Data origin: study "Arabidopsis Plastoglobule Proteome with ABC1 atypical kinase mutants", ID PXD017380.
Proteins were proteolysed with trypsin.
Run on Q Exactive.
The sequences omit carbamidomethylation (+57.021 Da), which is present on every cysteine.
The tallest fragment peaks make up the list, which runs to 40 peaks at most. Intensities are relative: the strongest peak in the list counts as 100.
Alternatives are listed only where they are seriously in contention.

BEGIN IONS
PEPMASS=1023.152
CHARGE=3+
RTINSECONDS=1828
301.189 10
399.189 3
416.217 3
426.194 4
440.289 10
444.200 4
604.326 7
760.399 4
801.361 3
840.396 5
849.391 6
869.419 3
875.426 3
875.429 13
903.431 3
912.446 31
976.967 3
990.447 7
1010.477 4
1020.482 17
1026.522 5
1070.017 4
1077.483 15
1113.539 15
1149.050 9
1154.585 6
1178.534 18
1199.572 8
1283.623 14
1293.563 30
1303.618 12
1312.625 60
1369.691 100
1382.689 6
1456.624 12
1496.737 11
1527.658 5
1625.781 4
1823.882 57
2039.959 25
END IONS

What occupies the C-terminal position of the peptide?
K, that is, lysine.

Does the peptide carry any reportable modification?
No modifications to list.

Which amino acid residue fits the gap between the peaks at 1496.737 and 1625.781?
The peaks are 129.044 apart, matching glutamate (E) with residue mass 129.043.

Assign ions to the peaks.
  301.189 y3 +PGK
  604.326 y6 +TTT
  1026.522 y10
  1154.585 y11 +Q
  1283.623 y12 +E
  1382.689 y13 +V
  1496.737 y14 +N
  1625.781 y15 +E
  1823.882 y17 +PT
  912.446 y17^2+
  976.967 y18^2+ +E
  2039.959 y19 +S
  1020.482 y19^2+
  1070.017 y20^2+ +V
  1113.539 y21^2+ +S
  1149.050 y22^2+ +A
  1199.572 y23^2+ +T
  1312.625 y25^2+ +PE
  1303.618 y25-H2O^2+
  1010.477 b11-H2O
  399.189 internal-PETA

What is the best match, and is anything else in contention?
VAGSEPETASVSEPTENVEQDAHVTTTPGK
Posterior probability: 0.99
Other candidates: none found

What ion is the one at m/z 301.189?
The signal at m/z 301.189 is annotated y3: the last 3 residues (PGK), charge 1+.

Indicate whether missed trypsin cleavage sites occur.
No, none.

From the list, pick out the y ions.
y3, y6, y10, y11, y12, y13, y14, y15, y17, y18, y19, y20, y21, y22, y23 and y25.